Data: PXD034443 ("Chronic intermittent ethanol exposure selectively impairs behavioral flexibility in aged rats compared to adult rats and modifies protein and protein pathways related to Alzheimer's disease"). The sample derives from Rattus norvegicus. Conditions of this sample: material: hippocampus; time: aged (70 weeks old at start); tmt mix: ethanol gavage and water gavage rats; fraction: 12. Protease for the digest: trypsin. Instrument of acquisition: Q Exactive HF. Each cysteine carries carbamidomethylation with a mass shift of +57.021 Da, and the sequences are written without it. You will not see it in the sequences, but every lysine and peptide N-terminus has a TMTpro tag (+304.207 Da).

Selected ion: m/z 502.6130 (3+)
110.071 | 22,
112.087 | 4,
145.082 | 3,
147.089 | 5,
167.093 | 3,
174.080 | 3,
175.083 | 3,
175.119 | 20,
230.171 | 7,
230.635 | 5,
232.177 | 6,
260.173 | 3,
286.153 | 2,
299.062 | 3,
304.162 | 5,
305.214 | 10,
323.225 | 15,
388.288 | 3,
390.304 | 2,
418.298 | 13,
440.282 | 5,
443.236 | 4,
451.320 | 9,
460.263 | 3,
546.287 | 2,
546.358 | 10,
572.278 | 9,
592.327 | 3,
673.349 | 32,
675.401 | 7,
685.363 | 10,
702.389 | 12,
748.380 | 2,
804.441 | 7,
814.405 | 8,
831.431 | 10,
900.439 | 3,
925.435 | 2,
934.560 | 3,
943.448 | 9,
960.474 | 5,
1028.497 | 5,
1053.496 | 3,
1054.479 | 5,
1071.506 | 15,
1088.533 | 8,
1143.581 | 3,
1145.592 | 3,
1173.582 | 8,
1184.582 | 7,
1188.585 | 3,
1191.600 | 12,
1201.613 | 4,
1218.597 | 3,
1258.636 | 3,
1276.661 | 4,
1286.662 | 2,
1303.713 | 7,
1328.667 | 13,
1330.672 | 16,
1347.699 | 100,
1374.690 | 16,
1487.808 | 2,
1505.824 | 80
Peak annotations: y1 (175.119); y2 (304.162); y3 (460.263); y3²⁺ (230.635); y5 (702.389); y6 (831.431); y7 (960.474); y8 (1088.533); b1 (418.298); b2 (546.358); b3 (675.401); b4 (804.441); y2-H2O (286.153); y3-NH3 (443.236); y4-NH3 (572.278); y5-NH3 (685.363); y6-NH3 (814.405); y7-NH3 (943.448); y8-NH3 (1071.506); a1 (390.304); parent (1505.824); R-NH3 immonium (112.087); tag ion (305.214)
Call: LQEELERER - 0.99
Modified residues: only the fixed ones
Formula: C57[13C]7H109N17[15N]2O22
Calculated monoisotopic mass: 1504.8170 Da
Error: +0.1 ppm
Explained intensity: 42%
Neutral mass: 1504.817 Da
Order taken from the database: L5-E6